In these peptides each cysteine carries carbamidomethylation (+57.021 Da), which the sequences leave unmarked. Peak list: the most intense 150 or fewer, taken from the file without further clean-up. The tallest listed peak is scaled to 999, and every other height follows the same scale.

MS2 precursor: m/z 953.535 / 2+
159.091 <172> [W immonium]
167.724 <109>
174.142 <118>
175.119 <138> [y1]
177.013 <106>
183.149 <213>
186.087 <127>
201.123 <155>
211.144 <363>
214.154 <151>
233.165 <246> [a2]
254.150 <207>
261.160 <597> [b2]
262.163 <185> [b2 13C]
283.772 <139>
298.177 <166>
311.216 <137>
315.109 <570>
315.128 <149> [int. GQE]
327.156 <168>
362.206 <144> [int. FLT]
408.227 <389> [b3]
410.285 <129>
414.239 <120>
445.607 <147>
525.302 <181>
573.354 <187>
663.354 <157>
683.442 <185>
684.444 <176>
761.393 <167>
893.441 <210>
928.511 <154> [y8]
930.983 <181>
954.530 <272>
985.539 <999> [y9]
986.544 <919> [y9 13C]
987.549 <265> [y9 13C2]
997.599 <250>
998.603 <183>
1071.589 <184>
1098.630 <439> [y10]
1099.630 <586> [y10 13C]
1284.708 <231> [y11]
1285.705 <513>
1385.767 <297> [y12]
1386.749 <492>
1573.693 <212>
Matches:
* FIFLTWIGQEVGVIQR: 99%
Mods: none
Calculated mass: 1905.0513 Da
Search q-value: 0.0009
Observed mass: 1905.055 Da

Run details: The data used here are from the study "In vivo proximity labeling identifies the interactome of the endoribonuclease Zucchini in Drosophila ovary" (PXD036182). Material from Drosophila melanogaster was analysed. Protease used: trypsin. Mass spectrometer Orbitrap Eclipse, fragmentation HCD.